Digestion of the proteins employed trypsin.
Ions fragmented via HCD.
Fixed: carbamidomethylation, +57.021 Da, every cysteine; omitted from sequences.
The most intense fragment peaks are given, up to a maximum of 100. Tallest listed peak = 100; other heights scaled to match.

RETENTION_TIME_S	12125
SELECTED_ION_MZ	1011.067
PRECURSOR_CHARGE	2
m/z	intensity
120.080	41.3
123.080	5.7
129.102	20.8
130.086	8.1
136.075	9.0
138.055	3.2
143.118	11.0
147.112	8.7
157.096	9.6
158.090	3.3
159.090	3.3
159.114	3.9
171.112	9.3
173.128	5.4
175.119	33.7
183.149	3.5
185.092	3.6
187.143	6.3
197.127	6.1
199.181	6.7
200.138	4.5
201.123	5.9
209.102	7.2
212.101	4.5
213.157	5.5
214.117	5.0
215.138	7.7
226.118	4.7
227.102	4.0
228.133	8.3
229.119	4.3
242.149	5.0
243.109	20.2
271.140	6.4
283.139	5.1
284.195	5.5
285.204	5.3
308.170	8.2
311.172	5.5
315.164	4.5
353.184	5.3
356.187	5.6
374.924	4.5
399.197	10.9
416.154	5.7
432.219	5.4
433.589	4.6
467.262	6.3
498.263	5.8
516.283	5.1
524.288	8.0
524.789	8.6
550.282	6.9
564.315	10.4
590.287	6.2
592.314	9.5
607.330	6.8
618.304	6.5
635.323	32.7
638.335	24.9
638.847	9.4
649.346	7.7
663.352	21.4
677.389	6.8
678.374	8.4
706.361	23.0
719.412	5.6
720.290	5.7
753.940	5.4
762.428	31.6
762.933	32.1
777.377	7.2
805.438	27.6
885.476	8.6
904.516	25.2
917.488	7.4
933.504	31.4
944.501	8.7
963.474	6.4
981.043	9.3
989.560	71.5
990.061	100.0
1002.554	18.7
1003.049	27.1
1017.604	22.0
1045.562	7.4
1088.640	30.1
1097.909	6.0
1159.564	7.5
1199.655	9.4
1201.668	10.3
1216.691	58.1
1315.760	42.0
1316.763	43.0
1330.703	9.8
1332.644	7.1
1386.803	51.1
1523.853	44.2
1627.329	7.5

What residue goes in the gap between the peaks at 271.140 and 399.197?
The separation is 128.057, consistent with glutamine (Q) at residue mass 128.059.

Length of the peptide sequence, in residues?
18 amino acid residues.

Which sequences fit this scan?
[Carbamyl]-IGGQVHAVQALVQLFLER
How sure: 0.99

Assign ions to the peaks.
- imm F, 120.080
- a1, 129.102
- internal AV-CO, 143.118
- b1, 157.096
- y1-NH3, 158.090
- internal AV, 171.112
- y1, 175.119
- internal QV-CO, 200.138
- internal HA, 209.102
- internal LV, 213.157
- b2, 214.117
- internal QV, 228.133
- internal QL, 242.149
- internal GGQ, 243.109
- b3, 271.140
- internal ALV, 284.195
- internal VHA, 308.170
- b4, 399.197
- b5, 498.263
- y4, 564.315
- a6, 607.330
- b6-NH3, 618.304
- b6, 635.323
- y5, 677.389
- b7, 706.361
- y13-NH3²⁺, 753.940
- y13²⁺, 762.428
- y13²⁺ isotope, 762.933
- b8, 805.438
- y7, 904.516
- b9, 933.504
- parent-NH3²⁺, 1002.554
- parent-NH3²⁺ isotope, 1003.049
- y8, 1017.604
- y9, 1088.640
- b12-NH3, 1199.655
- b12, 1216.691
- y11, 1315.760
- y11 isotope, 1316.763
- y12, 1386.803
- y13, 1523.853

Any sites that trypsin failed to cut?
No site was missed.